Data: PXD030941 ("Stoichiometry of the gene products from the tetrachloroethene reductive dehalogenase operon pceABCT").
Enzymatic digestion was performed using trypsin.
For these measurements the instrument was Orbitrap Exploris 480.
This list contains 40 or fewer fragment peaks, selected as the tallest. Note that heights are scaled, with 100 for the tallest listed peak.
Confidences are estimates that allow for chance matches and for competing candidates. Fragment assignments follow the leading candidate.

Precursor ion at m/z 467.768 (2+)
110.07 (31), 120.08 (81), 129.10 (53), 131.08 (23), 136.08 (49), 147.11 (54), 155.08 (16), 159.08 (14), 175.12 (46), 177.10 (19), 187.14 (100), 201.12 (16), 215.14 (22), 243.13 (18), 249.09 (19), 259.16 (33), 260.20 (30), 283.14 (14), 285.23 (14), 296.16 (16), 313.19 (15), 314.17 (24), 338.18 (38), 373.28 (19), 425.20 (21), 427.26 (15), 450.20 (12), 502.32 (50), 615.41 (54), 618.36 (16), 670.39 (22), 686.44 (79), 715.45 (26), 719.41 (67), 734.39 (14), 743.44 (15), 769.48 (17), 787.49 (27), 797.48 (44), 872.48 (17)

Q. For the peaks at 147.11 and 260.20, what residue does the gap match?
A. Taking the difference yields 113.09, in agreement with leucine or isoleucine (L/I), residue mass 113.08.

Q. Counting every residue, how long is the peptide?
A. 8 amino acid residues.

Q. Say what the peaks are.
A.
129.10 y1-H2O
147.11 y1
249.09 b2
260.20 y2
296.16 int AIE-H2O
314.17 int AIE
373.28 y3
427.26 int AIEI
502.32 y4
615.41 y5
686.44 y6
769.48 y7-H2O
787.49 y7

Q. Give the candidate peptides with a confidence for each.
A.
1. M(+15.99)TAIEILK (very strong)